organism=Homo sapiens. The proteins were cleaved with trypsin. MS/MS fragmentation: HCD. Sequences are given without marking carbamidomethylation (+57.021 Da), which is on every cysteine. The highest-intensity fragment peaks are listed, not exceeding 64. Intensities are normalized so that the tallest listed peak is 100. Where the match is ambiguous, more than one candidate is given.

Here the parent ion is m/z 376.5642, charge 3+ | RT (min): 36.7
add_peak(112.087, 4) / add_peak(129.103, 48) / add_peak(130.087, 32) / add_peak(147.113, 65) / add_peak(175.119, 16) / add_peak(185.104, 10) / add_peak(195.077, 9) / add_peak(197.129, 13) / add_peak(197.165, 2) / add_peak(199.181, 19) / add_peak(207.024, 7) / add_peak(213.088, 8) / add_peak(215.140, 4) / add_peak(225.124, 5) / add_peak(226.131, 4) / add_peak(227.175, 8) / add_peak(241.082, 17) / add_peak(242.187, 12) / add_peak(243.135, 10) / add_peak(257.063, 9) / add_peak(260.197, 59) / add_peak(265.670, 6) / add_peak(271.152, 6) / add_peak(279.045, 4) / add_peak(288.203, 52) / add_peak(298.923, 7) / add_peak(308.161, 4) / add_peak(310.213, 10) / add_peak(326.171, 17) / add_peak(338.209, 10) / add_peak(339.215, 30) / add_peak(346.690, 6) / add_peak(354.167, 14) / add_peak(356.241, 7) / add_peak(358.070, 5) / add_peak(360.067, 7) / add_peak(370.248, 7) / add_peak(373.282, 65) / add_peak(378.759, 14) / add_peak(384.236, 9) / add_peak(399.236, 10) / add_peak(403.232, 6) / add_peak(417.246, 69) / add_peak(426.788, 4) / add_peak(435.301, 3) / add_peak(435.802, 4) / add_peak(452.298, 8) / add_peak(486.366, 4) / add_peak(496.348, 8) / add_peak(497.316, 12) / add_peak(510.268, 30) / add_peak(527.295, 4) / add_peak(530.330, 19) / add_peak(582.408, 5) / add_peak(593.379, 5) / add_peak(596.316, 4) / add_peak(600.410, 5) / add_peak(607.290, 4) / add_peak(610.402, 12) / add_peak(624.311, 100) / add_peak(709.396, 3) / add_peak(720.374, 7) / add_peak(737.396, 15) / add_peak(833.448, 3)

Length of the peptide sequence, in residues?
Length: 9 residues.

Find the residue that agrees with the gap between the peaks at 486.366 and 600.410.
The spacing of 114.044 matches asparagine (N), whose residue mass is 114.043.

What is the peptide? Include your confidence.
EEIRNIILK
Chance of being right: 0.99

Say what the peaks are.
y1 +K 147.113
y2 +L 260.197
y3 +I 373.282
y4 +I 486.366
y5 +N 600.410
y6²⁺ +R 378.759
y7²⁺ +I 435.301
y1-H2O 129.103
y1-NH3 130.087
y2-H2O 242.187
y6-NH3²⁺ 370.248
y7-NH3²⁺ 426.788
b2-H2O 241.082
b3-H2O 354.167
b4-H2O 510.268
b5-H2O 624.311
b6-H2O 737.396
internal II-CO 199.181
internal EI-CO 215.140
internal EI-H2O 225.124
internal II 227.175
internal EI 243.135
internal RN 271.152
internal IRN 384.236
internal EIR 399.236
imm. R-NH3 112.087

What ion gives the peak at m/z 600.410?
The ion y5 gives the peak at m/z 600.410; it corresponds to the last 5 residues (NIILK), charge 1+.

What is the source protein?
Sentrin-specific protease 6 (SENP6, Q9GZR1), residues 1069 to 1077.